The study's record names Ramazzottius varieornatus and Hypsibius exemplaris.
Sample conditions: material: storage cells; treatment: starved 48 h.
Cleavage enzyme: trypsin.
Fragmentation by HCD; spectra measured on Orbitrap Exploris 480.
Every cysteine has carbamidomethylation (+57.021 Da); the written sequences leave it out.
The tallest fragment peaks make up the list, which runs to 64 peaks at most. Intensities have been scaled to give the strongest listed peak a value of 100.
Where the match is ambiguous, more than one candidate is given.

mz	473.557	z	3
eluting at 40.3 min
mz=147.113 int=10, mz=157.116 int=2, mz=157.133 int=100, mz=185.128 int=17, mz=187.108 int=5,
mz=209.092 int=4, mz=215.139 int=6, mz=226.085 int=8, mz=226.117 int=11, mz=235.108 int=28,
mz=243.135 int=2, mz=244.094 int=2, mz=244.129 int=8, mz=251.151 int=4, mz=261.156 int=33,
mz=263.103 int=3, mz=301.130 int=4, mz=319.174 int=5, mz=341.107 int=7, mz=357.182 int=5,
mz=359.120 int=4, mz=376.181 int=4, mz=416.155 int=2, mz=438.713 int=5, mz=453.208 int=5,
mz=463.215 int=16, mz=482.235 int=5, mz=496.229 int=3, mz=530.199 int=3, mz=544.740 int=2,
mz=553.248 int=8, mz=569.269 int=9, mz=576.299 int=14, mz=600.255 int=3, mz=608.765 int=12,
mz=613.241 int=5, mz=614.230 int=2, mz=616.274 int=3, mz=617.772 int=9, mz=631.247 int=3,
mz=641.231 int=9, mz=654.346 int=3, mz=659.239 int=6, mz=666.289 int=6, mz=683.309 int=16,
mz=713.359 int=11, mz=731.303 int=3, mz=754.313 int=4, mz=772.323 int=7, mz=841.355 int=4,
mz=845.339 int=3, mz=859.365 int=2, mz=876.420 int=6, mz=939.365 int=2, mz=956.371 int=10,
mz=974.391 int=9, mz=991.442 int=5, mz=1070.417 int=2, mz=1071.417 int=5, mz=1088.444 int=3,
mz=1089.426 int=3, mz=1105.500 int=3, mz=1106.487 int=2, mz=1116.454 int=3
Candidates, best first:
1) AIENDYHLSDNK 99%
Chemical formula: C60H91N17O23
Theoretical neutral mass: 1417.6474 Da
Bonds covered: 10 of 11
Observed mass: 1417.649 Da
Interpreted peaks:
147.113  y1
261.156  y2
376.181  y3
463.215  y4
576.299  y5
713.359  y6
357.182  y6++
876.420  y7
438.713  y7++
991.442  y8
496.229  y8++
1105.500  y9
553.248  y9++
617.772  y10++
185.128  b2
244.129  y2-NH3
544.740  y9-NH3++
608.765  y10-H2O++
157.133  a2
215.139  int IE-CO
243.135  int IE
244.094  int EN
251.151  int HL
301.130  int YH
341.107  int END-H2O
359.120  int END
416.155  int DYH
453.208  int HLSD
530.199  int NDYH